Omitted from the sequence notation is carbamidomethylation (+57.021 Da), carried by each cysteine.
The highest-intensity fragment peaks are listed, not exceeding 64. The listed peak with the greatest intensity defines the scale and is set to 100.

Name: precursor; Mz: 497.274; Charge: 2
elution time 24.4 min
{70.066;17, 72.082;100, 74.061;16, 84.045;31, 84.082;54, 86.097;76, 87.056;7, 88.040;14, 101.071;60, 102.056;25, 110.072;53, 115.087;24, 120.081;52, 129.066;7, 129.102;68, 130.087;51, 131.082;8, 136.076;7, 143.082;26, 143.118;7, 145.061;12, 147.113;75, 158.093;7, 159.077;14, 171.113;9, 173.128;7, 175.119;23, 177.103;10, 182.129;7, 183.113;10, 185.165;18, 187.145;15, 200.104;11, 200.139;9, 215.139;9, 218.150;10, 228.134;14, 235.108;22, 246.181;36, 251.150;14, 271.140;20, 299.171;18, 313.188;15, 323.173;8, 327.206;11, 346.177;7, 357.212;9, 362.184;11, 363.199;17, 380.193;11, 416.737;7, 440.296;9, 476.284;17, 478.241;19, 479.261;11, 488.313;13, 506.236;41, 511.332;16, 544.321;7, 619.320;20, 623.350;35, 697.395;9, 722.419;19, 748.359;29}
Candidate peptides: {"(pyro)-QGTVHLEVK": "98%"}
Modified residues: cyclisation to pyroglutamate on the N-terminus | Chemical formula: C44H72N12O14 | Calculated mass: 992.5291 Da | Bond coverage: 5 of 8 | Species: Felis catus
Fragment matches:
| m/z | ion |
|---|---|
| 72.082 | V immonium |
| 74.061 | T immonium |
| 84.045 | a1 |
| 84.082 | K-NH3 immonium |
| 86.097 | L/I immonium |
| 101.071 | Q immonium |
| 102.056 | E immonium |
| 110.072 | H immonium |
| 129.102 | y1-H2O |
| 130.087 | y1-NH3 |
| 147.113 | y1 |
| 246.181 | y2 |
| 313.188 | y5 2+ |
| 357.212 | y3-H2O |
| 362.184 | internal-HLE-H2O |
| 380.193 | internal-HLE |
| 478.241 | a5 |
| 479.261 | internal-VHLE |
| 488.313 | y4 |
| 506.236 | b5 |
| 619.320 | b6 |
| 748.359 | b7 |
Looks chimeric with: AAQVFISTR/2 at m/z 496.78, with b2 143.082, y1 175.119, b3 271.140, y3 363.199, y4 476.284, y5 623.350, y6 722.419

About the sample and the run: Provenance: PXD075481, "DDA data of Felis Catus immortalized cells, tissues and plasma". Sample from Felis catus. The sample: material: brain tissue; health: healthy. Protease used: trypsin. Measured on Q Exactive HF (HCD).